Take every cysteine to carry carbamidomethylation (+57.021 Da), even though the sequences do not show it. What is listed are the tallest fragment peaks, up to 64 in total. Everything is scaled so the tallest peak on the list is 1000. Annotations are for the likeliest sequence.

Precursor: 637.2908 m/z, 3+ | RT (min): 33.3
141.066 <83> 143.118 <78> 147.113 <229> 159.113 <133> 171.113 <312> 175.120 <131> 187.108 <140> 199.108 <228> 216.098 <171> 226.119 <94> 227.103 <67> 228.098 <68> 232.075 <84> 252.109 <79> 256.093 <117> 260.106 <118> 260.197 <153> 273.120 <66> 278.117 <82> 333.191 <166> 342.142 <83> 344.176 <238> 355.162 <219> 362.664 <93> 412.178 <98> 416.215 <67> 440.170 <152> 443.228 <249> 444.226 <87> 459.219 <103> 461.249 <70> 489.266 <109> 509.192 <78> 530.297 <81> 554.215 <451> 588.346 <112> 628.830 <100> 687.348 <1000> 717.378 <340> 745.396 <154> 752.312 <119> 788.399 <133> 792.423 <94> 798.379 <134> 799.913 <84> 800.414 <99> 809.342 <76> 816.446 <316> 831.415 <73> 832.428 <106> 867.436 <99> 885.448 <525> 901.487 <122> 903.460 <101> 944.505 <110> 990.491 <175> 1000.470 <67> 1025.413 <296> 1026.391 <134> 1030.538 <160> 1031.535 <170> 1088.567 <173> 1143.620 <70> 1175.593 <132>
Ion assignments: y1 (147.113), int PT-CO (171.113), int PT (199.108), int PE (227.103), b2 (232.075), int HN (252.109), y2 (333.191), y5++ (344.176), int PEQ (355.162), a4 (412.178), b4 (440.170), y7++ (443.228), y3-NH3 (444.226), y3 (461.249), b5 (554.215), y5 (687.348), b7 (752.312), y6 (788.399), b8 (809.342), y7-H2O (867.436), y7 (885.448), y8 (1000.470), b10 (1025.413)
Putative IDs:
1. ACAHNPTGTDPTPEQWK, confident
Mods: only the fixed ones
Calculated mass: 1908.8425 Da
Precursor mass error: +4.2 ppm
Matched intensity: 50%
Bond coverage: 12 of 16
Protein: Aspartate aminotransferase, cytoplasmic (Got1, P05201)
Residues: 191-207
Observed mass: 1908.851 Da
Order not shown by the fragments: A1-C2, A3-H4, P6-T7, P13-E14

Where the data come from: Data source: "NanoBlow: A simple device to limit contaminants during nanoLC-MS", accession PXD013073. Species: Mus musculus. Whole mouse brain lysed in SDC, reduced/alkylated, trypsin digested, HLB-SPE cleanup; Easy-nLC 1000 with 7 cm C18-AQ column, 12 or 120 min gradients, Q Exactive positive mode, top-15 DDA HCD. Sample details: material: brain tryptic digest; dose: 100 ng peptide injected. Protease: trypsin. The mass spectrometer used was Q Exactive, with HCD as the fragmentation method.